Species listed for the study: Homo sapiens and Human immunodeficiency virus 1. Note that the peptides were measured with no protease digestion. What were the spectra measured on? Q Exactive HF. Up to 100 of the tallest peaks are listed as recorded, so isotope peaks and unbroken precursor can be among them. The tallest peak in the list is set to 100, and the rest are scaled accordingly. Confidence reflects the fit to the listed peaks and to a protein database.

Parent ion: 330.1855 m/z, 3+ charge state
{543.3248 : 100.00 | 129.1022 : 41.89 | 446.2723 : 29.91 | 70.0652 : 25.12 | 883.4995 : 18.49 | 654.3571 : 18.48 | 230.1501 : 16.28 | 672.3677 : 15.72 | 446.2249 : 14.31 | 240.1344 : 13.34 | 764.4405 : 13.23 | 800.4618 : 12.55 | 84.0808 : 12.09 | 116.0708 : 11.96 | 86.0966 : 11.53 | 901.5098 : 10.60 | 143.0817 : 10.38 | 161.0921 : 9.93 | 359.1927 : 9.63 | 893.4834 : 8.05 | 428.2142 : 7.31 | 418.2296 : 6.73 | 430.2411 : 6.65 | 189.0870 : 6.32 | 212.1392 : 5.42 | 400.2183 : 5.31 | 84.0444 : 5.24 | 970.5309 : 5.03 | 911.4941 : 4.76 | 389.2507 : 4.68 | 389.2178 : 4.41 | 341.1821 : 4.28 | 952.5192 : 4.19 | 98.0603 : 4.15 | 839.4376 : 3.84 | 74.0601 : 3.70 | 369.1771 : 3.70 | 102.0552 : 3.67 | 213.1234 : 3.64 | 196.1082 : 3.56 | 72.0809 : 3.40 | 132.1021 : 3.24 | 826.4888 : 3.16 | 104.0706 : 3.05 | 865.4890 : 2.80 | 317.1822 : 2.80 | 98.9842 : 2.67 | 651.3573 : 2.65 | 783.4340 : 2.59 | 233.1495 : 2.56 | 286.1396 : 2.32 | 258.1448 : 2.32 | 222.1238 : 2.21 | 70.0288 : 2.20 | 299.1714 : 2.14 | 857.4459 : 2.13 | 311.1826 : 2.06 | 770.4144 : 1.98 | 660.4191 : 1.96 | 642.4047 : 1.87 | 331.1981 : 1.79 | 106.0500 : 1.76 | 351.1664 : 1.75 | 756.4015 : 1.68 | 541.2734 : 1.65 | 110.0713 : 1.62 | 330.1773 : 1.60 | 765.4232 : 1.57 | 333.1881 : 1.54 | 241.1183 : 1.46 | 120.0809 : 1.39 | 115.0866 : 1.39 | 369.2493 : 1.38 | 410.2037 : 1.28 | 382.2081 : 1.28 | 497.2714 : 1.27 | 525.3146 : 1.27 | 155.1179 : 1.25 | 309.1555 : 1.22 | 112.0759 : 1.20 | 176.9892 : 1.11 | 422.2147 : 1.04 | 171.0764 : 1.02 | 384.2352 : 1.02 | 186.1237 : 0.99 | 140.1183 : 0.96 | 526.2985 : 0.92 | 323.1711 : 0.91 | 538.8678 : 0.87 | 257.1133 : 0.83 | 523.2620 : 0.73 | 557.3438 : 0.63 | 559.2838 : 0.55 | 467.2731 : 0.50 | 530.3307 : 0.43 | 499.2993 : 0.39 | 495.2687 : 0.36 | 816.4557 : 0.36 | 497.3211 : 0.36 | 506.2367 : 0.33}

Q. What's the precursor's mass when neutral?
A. Computed: 987.535 Da. Method: (m/z − 1.00728) × 3.

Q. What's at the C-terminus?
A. Leucine or isoleucine, i.e. L/I.

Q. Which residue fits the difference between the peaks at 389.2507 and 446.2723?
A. Peak-to-peak difference 57.0216; matches glycine (G), residue mass 57.0215.

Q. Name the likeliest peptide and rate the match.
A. STKEPGRTL
ID confidence: high

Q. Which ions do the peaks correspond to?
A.
m/z 70.0652: imm(P)
m/z 74.0601: imm(T)
m/z 84.0444: imm(E-H2O)
m/z 84.0808: imm(K-NH3)
m/z 86.0966: imm(L/I)
m/z 102.0552: imm(E)
m/z 132.1021: y1
m/z 161.0921: a2
m/z 171.0764: b2-H2O
m/z 186.1237: y3-H2O^2
m/z 189.0870: b2
m/z 212.1392: TK-H2O internal
m/z 230.1501: TK internal
m/z 233.1495: y2
m/z 240.1344: KE-H2O internal
m/z 258.1448: KE internal
m/z 299.1714: b3-H2O
m/z 311.1826: PGR internal
m/z 317.1822: b3
m/z 341.1821: TKE-H2O internal
m/z 359.1927: TKE internal
m/z 389.2507: y3
m/z 418.2296: a4
m/z 428.2142: b4-H2O
m/z 446.2249: b4
m/z 446.2723: y4
m/z 525.3146: y5-H2O
m/z 526.2985: y5-NH3
m/z 543.3248: y5
m/z 654.3571: y6-H2O
m/z 672.3677: y6
m/z 756.4015: b7
m/z 783.4340: y7-NH3
m/z 800.4618: y7
m/z 839.4376: b8-H2O
m/z 857.4459: b8
m/z 883.4995: y8-H2O
m/z 901.5098: y8

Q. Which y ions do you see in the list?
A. y1, y2, y3, y4, y5, y6, y7 and y8.

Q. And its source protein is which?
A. Ataxin-2-like protein (ATXN2L, Q8WWM7, Homo sapiens), residues 510 to 518.

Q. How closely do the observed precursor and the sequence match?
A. We calculate m/z 330.1856, so the error is -0.2 ppm.

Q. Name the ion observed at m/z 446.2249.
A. Ion b4 is the peak at m/z 446.2249: the first 4 residues (STKE), charge 1+.